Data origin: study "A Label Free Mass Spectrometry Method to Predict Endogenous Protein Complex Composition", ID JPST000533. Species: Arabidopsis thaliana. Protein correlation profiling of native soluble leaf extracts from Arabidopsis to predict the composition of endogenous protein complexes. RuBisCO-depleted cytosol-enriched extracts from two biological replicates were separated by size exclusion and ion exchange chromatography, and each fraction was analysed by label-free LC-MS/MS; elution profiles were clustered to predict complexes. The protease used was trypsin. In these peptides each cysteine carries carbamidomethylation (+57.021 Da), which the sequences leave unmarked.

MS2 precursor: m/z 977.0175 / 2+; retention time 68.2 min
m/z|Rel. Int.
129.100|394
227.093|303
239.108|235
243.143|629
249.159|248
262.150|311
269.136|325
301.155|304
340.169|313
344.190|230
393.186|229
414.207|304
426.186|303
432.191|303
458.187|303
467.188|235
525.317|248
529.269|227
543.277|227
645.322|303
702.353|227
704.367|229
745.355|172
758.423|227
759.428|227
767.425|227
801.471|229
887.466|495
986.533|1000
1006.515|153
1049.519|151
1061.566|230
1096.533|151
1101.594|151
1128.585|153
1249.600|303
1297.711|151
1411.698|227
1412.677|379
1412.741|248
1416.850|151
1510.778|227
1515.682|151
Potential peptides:
1. VTNKVYFDVEIGGEVAGR: 0.90
Modified residues: none; Theoretical neutral mass: 1952.0003 Da; Cleavages seen: 5 of 17
Fragment ions: 758.423 is y8+; 887.466 is y9+; 986.533 is y10+; 1411.698 is y13+; 1510.778 is y14+